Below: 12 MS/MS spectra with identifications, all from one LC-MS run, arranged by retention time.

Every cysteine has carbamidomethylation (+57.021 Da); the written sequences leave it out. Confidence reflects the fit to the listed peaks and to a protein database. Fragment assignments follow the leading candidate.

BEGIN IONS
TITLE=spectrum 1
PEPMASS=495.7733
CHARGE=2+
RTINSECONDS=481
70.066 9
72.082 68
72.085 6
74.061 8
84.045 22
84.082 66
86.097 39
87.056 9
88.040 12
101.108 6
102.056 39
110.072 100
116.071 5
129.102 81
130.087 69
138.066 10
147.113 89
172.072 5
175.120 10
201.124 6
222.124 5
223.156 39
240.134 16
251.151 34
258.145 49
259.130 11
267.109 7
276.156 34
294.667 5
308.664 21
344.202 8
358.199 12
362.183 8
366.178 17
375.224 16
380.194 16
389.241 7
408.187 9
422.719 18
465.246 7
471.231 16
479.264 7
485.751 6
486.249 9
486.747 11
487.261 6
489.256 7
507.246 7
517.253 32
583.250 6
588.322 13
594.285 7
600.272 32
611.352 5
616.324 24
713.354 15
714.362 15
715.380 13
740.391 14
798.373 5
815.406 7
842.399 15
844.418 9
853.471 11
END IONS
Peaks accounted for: y1 (147.11) | y2 (276.16) | y3 (375.22) | y5 (611.35) | y6 (740.39) | y7 (853.47) | b2 (251.15) | b3 (380.19) | b4 (517.25) | b4++ (259.13) | b5 (616.32) | b5++ (308.66) | b6++ (358.20) | b7++ (422.72) | y1-H2O (129.10) | y1-NH3 (130.09) | y2-H2O (258.15) | b3-H2O (362.18) | a2 (223.16) | a4 (489.26) | a5 (588.32) | precursor-NH3++ (487.26) | internal-EH (267.11) | internal-EHV (366.18) | internal-EHVV (465.25) | internal-LEHV (479.26) | V immonium (72.08) | E-H2O immonium (84.05) | K-NH3 immonium (84.08) | L/I immonium (86.10) | K immonium (101.11) | E immonium (102.06) | H immonium (110.07)
ID: HLEHVVEK
Conf.: secure
Modified residues: none
Monoisotopic mass: 989.5294 Da
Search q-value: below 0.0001
Residues the ladder does not order: none

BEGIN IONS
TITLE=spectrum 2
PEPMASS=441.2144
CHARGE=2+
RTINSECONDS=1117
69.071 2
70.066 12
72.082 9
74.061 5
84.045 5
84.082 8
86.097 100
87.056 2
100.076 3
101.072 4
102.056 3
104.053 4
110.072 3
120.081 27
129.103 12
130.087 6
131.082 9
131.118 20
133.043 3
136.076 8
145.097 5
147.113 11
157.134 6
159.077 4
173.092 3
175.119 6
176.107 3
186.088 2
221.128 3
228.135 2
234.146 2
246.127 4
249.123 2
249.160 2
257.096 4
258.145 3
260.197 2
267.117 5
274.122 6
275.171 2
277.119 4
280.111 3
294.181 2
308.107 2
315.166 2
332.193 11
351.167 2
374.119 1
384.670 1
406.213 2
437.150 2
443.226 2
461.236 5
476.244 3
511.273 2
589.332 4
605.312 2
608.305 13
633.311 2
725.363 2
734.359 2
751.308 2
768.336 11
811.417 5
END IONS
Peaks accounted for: y1 (147.11) | y2 (275.17) | y3 (332.19) | y4 (461.24) | y5 (608.31) | y6 (768.34) | y6++ (384.67) | b2 (274.12) | y1-H2O (129.10) | y1-NH3 (130.09) | y2-NH3 (258.15) | y3-NH3 (315.17) | y4-H2O (443.23) | y6-NH3 (751.31) | a2 (246.13) | internal-GQ (186.09) | internal-FE-CO (249.12) | internal-FE (277.12) | internal-CF-CO (280.11) | internal-CF (308.11) | internal-CFE (437.15) | E-H2O immonium (84.05) | K-NH3 immonium (84.08) | L/I immonium (86.10) | Q immonium (101.07) | E immonium (102.06) | F immonium (120.08) | C(cam) immonium (133.04)
ID: LCFEGQK
Conf.: secure
Modified residues: only the fixed ones
Monoisotopic mass: 880.4113 Da
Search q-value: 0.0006
Residues the ladder does not order: none

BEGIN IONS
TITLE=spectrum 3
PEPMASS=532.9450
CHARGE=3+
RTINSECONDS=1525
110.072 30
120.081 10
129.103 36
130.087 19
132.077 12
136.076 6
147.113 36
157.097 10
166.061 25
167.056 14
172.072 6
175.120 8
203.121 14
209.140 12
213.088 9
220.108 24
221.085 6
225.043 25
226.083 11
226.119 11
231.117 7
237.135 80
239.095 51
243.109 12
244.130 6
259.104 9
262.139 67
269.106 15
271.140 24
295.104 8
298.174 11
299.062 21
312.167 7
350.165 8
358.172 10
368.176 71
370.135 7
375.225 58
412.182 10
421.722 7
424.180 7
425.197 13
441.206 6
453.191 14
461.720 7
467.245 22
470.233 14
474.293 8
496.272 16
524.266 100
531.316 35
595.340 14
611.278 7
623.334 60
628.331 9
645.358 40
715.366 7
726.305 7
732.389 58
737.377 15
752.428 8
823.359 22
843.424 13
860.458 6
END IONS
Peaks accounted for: y1 (147.11) | y2 (262.14) | y3 (375.23) | y4 (474.29) | y5 (531.32) | y6 (645.36) | y7 (732.39) | b2 (237.14) | b3 (368.18) | b4 (467.25) | b5 (524.27) | b6 (623.33) | b6++ (312.17) | b7 (737.38) | y1-H2O (129.10) | y1-NH3 (130.09) | y2-H2O (244.13) | y6-NH3 (628.33) | y7-NH3 (715.37) | y8-NH3 (843.42) | y8-H2O++ (421.72) | b3-H2O (350.17) | a2 (209.14) | a5 (496.27) | a6 (595.34) | internal-VG (157.10) | internal-NG (172.07) | internal-MV-CO (203.12) | internal-MV (231.12) | internal-NQ (243.11) | internal-SNG (259.10) | internal-HM (269.11) | internal-GVN (271.14) | internal-SNGV (358.17) | internal-HMVG (425.20) | H immonium (110.07)
ID: VHMVGVNQSNGVIDK
Conf.: secure
Modified residues: none
Monoisotopic mass: 1595.8090 Da
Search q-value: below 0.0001
Residues the ladder does not order: V1-H2

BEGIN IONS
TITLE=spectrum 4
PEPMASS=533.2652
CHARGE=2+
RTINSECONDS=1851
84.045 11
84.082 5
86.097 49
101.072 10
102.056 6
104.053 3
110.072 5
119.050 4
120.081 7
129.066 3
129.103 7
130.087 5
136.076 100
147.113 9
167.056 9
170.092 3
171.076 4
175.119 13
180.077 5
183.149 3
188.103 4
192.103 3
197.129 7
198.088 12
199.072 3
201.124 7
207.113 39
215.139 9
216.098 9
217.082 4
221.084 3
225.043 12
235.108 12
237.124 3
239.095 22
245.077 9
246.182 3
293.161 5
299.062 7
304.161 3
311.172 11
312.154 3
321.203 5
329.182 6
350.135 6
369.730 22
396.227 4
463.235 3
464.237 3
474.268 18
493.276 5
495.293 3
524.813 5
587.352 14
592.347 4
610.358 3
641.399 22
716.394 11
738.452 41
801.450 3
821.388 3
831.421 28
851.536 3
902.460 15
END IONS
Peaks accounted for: y1 (175.12) | y2 (304.16) | y4 (474.27) | y5 (587.35) | y6 (716.39) | y7 (831.42) | y8 (902.46) | b2 (235.11) | b3 (350.14) | a2 (207.11) | internal-DE-CO (217.08) | internal-DE (245.08) | E-H2O immonium (84.05) | L/I immonium (86.10) | E immonium (102.06) | Y immonium (136.08)
ID: YADELGIER
Conf.: secure
Modified residues: none
Monoisotopic mass: 1064.5138 Da
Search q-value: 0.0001
Residues the ladder does not order: G6-I7
Probably co-isolated: QSLPPGIQVK [z=2] - y1 (147.11) | b2 (216.10) | y2 (246.18) | b3 (329.18) | y6 (641.40) | y7 (738.45) | y8 (851.54)

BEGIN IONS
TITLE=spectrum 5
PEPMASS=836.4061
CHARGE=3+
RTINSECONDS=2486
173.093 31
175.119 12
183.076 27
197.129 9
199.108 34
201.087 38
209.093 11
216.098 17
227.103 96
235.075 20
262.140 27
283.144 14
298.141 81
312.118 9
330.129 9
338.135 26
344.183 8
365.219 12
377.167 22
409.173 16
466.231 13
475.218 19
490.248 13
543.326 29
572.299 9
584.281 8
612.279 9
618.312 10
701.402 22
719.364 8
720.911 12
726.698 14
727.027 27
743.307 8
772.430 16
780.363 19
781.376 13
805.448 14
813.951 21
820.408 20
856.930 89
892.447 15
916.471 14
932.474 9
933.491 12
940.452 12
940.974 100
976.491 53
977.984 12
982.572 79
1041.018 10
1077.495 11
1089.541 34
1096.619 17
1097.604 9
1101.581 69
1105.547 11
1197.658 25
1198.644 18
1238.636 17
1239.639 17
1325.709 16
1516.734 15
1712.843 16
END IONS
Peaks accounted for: y2 (262.14) | y3 (377.17) | y4 (490.25) | y5 (618.31) | y6 (719.36) | y7 (820.41) | y8 (933.49) | y10 (1101.58) | y11 (1238.64) | y13 (1516.73) | y15 (1712.84) | y15++ (856.93) | y16++ (892.45) | y17++ (940.97) | y18++ (976.49) | y19++ (1041.02) | y20++ (1089.54) | y20+++ (726.70) | b2 (201.09) | b3 (330.13) | y8-NH3 (916.47) | b2-H2O (183.08) | b3-H2O (312.12) | b4-H2O (409.17) | a2 (173.09) | internal-PV (197.13) | internal-EP-CO (199.11) | internal-EP-H2O (209.09) | internal-EP (227.10) | internal-AEP (298.14) | internal-PAPV (365.22) | internal-PEAPA (466.23) | internal-PVYD (475.22) | internal-PVYDH (612.28) | y20+++ M+1 (727.03) | y11 M+1 (1239.64)
ID: EAEPEAPAPVYDHPAITTQIDDK
Conf.: secure
Modified residues: none
Monoisotopic mass: 2506.1864 Da
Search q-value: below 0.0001
Residues the ladder does not order: E1-A2, P9-V10, Y11-D12, P14-A15, D22-K23
Probably co-isolated: SM(+15.99)LGATNPLASAPGTIR [z=2] - y1 (175.12) | b2 (235.08) | y5 (543.33) | y8 (772.43) | y10 (982.57) | y11 (1096.62) | y12 (1197.66)

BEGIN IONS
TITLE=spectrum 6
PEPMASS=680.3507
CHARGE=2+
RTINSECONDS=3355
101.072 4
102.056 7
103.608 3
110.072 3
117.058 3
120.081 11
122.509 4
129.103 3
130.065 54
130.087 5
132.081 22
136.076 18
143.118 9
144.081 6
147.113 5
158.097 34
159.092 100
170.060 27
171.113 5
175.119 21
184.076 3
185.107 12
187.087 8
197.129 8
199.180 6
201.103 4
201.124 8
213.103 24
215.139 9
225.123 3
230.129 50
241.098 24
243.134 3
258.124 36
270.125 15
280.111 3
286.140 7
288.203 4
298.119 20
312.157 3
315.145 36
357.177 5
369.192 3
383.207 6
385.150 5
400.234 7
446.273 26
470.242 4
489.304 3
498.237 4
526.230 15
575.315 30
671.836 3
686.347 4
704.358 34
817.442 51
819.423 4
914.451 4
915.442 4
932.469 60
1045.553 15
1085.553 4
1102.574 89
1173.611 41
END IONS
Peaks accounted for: y1 (175.12) | y2 (288.20) | y4 (446.27) | y5 (575.32) | y6 (704.36) | y7 (817.44) | y8 (932.47) | y9 (1045.55) | y10 (1102.57) | y11 (1173.61) | b2 (258.12) | b3 (315.15) | y6-H2O (686.35) | y8-H2O (914.45) | y8-NH3 (915.44) | y10-NH3 (1085.55) | a2 (230.13) | precursor-NH3++ (671.84) | internal-GL-CO (143.12) | internal-GL (171.11) | internal-TI-H2O (197.13) | internal-TI (215.14) | internal-LE-H2O (225.12) | internal-LE (243.13) | internal-GLD (286.14) | internal-AGLD (357.18) | E immonium (102.06) | W immonium (159.09)
ID: WAGLDLEEGTIR
Conf.: secure
Modified residues: none
Monoisotopic mass: 1358.6830 Da
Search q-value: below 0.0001
Residues the ladder does not order: G9-T10

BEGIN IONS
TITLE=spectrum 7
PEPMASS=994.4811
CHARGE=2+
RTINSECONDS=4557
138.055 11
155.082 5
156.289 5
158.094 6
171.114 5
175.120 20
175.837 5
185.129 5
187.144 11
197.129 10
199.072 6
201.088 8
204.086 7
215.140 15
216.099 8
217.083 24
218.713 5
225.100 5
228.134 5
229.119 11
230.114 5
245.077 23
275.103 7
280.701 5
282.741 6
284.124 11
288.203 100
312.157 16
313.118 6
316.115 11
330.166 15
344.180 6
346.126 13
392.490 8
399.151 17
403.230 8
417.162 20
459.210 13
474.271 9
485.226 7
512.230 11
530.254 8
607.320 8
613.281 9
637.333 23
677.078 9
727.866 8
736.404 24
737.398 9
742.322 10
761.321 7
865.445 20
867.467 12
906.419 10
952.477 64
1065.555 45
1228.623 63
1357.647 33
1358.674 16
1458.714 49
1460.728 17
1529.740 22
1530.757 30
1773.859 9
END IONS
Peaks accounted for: y1 (175.12) | y2 (288.20) | y3 (403.23) | y4 (474.27) | y5 (637.33) | y6 (736.40) | y7 (865.45) | y8 (952.48) | y9 (1065.56) | y10 (1228.62) | y12 (1458.71) | y13 (1529.74) | b2 (215.14) | b3 (330.17) | b4 (459.21) | b5 (530.25) | y1-NH3 (158.09) | b2-H2O (197.13) | b3-H2O (312.16) | b5-H2O (512.23) | b6-H2O (613.28) | b7-H2O (742.32) | a2 (187.14) | internal-TD-H2O (199.07) | internal-EA (201.09) | internal-TD (217.08) | internal-EV (229.12) | internal-DE (245.08) | internal-DEA (316.12) | internal-TDE (346.13) | internal-TDEA (417.16)
ID: LTDEATEYISEVYADIR
Conf.: secure
Modified residues: none
Monoisotopic mass: 1986.9422 Da
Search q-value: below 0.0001
Residues the ladder does not order: L1-T2, T6-E7

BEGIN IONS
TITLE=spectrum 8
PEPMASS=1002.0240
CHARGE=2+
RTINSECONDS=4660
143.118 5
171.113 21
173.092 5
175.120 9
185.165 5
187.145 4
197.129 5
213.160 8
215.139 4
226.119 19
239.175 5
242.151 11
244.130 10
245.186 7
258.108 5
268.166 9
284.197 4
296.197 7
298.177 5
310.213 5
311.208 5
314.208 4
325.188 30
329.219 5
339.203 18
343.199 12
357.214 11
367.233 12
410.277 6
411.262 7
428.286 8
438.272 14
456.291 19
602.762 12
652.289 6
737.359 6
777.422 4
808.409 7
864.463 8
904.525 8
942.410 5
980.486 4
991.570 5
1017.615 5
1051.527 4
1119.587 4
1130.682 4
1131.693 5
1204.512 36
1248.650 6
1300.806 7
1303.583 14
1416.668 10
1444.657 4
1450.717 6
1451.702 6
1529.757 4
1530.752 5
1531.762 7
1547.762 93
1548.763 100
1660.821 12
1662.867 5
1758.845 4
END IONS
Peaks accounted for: y2 (245.19) | y10 (1248.65) | y12 (1450.72) | y13 (1547.76) | y14 (1660.82) | b2 (171.11) | b3 (242.15) | b4 (343.20) | b16 (1758.85) | y13-H2O (1529.76) | y13-NH3 (1530.75) | b4-H2O (325.19) | b5-H2O (438.27) | a2 (143.12) | internal-AAT-H2O (226.12) | internal-AAT (244.13) | internal-LPS (298.18) | internal-AATL (357.21) | y13-NH3 M+1 (1531.76) | y13 M+1 (1548.76)
ID: VAATLPSDEELRDFDVLI
Conf.: probable
Modified residues: none
Monoisotopic mass: 2002.0259 Da
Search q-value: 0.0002
Residues the ladder does not order: V1-A2, S7-D8, E9-V16

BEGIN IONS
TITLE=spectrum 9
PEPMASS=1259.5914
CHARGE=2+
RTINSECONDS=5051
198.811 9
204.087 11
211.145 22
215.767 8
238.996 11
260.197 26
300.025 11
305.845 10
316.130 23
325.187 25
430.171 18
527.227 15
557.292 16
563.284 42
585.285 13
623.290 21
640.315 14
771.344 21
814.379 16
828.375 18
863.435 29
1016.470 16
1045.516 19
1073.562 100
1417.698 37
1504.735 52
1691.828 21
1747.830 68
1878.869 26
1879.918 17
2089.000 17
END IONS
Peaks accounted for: y2 (260.20) | y5 (563.28) | y8 (863.44) | y10 (1073.56) | y14 (1417.70) | y15 (1504.74) | y17 (1747.83) | y18 (1878.87) | y20 (2089.00) | b2 (316.13) | b3 (430.17) | b4 (527.23) | b5 (640.32) | b6 (771.34) | b7 (828.38) | b5-NH3 (623.29) | internal-PL (211.15) | internal-NPL (325.19) | internal-PLMGW (585.29)
ID: WENPLMGWSGTADPLSNVGMDLK
Conf.: secure
Modified residues: none
Monoisotopic mass: 2517.1668 Da
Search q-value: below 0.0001
Residues the ladder does not order: W1-E2, G10-D13, P14-L15, S16-V18, G19-D21, L22-K23

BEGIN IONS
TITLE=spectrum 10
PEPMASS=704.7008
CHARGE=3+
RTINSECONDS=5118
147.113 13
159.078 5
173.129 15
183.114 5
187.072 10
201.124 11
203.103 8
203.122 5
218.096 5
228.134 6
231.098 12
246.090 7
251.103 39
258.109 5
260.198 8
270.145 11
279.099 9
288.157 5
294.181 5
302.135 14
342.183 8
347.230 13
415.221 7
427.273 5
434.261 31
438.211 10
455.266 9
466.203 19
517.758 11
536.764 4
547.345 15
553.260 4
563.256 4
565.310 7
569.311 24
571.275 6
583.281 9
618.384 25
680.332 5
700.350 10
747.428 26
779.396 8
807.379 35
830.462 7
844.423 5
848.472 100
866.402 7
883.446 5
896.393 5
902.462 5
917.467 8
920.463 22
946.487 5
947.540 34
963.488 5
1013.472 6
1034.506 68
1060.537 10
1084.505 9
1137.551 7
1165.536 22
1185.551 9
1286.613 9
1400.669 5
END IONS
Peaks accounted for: y1 (147.11) | y2 (260.20) | y3 (347.23) | y4 (434.26) | y5 (547.35) | y6 (618.38) | y7 (747.43) | y8 (848.47) | y9 (947.54) | b2 (187.07) | b3 (258.11) | b5 (466.20) | b6 (563.26) | b8 (807.38) | b9 (920.46) | b10 (1034.51) | b10++ (517.76) | b11 (1165.54) | b11++ (583.28) | y8-H2O (830.46) | b9-H2O (902.46) | a2 (159.08) | a5 (438.21) | a11 (1137.55) | internal-VT-CO (173.13) | internal-VT-H2O (183.11) | internal-VT (201.12) | internal-TE-CO (203.10) | internal-NM-CO (218.10) | internal-IN (228.13) | internal-TE (231.10) | internal-NM (246.09) | internal-ISS-H2O (270.15) | internal-ISS (288.16) | internal-TEA (302.14) | internal-PPF (342.18) | internal-TEAI (415.22) | internal-PPFI (455.27) | internal-PPFIN (569.31) | internal-PPFINM (700.35)
ID: ADAAHPPFINMVTEAISSIK
Conf.: secure
Modified residues: none
Monoisotopic mass: 2111.0721 Da
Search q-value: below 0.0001
Residues the ladder does not order: A1-D2, A4-H5, P7-F8
Probably co-isolated: DYFSSLLTTAFADDRDFK [z=3] - b2 (279.10) | y2 (294.18) | y4 (565.31) | y5 (680.33) | y7 (866.40) | y8 (1013.47) | y9 (1084.51) | y10 (1185.55)

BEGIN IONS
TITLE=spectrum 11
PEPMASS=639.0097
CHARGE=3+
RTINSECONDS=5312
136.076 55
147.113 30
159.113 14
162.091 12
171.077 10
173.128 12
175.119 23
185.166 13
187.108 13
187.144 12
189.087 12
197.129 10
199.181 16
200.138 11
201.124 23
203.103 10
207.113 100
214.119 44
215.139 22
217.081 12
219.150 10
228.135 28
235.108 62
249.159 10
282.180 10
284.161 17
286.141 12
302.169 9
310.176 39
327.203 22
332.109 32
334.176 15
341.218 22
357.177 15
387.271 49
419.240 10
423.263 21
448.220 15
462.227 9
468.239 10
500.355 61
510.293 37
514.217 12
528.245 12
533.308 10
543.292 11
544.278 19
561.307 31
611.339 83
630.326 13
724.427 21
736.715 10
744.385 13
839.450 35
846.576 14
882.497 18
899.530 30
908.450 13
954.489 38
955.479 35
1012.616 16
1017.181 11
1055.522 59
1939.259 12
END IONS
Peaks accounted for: y1 (147.11) | y2 (310.18) | y3 (423.26) | y4 (510.29) | y5 (611.34) | y6 (724.43) | y7 (839.45) | y8 (954.49) | y9 (1055.52) | b2 (235.11) | b3 (334.18) | b4 (448.22) | b5 (561.31) | b5-H2O (543.29) | b5-NH3 (544.28) | b7-NH3 (744.39) | a2 (207.11) | a5 (533.31) | internal-SV-CO (159.11) | internal-TS-H2O (171.08) | internal-LS-CO (173.13) | internal-SV (187.11) | internal-IT-CO (187.14) | internal-TS (189.09) | internal-IT-H2O (197.13) | internal-NL-CO (200.14) | internal-LS (201.12) | internal-IT (215.14) | internal-TD (217.08) | internal-NL (228.14) | internal-ITS-H2O (284.16) | internal-ITS (302.17) | internal-VNL (327.20) | internal-TDD (332.11) | internal-NLL (341.22) | Y immonium (136.08)
ID: SFVNLLSVTDDITSLYK
Conf.: secure
Modified residues: none
Monoisotopic mass: 1913.9986 Da
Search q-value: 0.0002
Residues the ladder does not order: S1-F2, L6-V8
Probably co-isolated: VNPTELEQYNIEILGDNLIVIR [z=4] - y1 (175.12) | b2 (214.12) | y3 (387.27) | y4 (500.36) | y8 (899.53) | y9 (1012.62)

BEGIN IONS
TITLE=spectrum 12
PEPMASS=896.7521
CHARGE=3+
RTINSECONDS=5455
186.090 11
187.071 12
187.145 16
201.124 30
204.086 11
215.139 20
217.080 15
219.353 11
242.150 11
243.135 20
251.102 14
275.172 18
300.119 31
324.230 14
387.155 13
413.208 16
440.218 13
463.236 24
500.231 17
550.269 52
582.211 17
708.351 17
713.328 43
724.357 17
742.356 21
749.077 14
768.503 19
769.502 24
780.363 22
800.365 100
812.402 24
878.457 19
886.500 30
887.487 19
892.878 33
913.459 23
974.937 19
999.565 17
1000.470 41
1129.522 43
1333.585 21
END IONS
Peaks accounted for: y2 (275.17) | y4 (463.24) | y5 (550.27) | y6 (713.33) | y7 (800.37) | y8 (913.46) | y9 (1000.47) | y10 (1129.52) | b2 (187.07) | b12 (1333.59) | b5-H2O (582.21) | internal-SI (201.12) | internal-LE-CO (215.14) | internal-LE (243.14) | internal-YS (251.10) | internal-PSD (300.12) | internal-SPSD (387.16)
ID: EGYSYFSISPSDLLESLSYSGMQK
Conf.: probable
Modified residues: none
Monoisotopic mass: 2687.2313 Da
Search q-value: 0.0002
Residues the ladder does not order: E1-G2, Y3-D12, G21-M22, Q23-K24

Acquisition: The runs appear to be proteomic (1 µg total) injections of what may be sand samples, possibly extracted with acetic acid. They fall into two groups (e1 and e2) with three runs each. The digestion used trypsin. The technique used to fragment the peptides was HCD.